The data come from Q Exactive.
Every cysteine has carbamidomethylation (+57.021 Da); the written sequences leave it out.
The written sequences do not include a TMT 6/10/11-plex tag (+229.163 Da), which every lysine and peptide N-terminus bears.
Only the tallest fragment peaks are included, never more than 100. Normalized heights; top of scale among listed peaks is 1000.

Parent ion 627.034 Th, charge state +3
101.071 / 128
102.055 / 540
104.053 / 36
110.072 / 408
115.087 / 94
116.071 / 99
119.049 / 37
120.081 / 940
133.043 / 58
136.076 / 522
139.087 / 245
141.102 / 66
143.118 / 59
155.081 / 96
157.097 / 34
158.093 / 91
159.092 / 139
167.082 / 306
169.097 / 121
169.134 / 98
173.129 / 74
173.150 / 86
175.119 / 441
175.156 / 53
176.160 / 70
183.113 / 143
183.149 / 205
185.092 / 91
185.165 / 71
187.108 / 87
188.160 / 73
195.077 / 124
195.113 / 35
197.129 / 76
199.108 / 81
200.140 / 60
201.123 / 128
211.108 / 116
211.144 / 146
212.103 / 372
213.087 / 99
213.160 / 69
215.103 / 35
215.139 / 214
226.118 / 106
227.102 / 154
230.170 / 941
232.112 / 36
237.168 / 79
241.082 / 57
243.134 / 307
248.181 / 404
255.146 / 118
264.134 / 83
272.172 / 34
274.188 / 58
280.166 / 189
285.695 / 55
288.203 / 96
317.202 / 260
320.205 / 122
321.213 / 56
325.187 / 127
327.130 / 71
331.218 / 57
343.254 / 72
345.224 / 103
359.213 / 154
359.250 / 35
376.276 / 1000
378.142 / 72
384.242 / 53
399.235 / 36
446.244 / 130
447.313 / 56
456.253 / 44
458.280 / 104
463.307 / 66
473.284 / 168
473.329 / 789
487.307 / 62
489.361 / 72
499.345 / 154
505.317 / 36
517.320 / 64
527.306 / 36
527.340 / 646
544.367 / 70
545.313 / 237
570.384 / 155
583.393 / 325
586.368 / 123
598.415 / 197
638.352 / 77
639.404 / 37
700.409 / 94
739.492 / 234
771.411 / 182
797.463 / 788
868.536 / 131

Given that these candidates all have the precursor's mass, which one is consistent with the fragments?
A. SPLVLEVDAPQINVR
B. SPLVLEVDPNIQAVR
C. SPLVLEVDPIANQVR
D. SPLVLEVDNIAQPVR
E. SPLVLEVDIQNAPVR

SPLVLEVDPNIQAVR, choice B.

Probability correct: 99%
Peaks accounted for: 175.119 [y1+], 274.188 [y2+], 345.224 [y3+], 473.284 [y4+], 586.368 [y5+], 700.409 [y6+], 797.463 [y7+], 399.235 [y7++], 317.202 [b1+], 527.340 [b3+], 739.492 [b5+], 868.536 [b6+], 158.093 [y1-NH3+], 456.253 [y4-NH3+], 499.345 [a3+], 101.071 [Imm-Q], 102.055 [Imm-E], 230.170 [whole tag]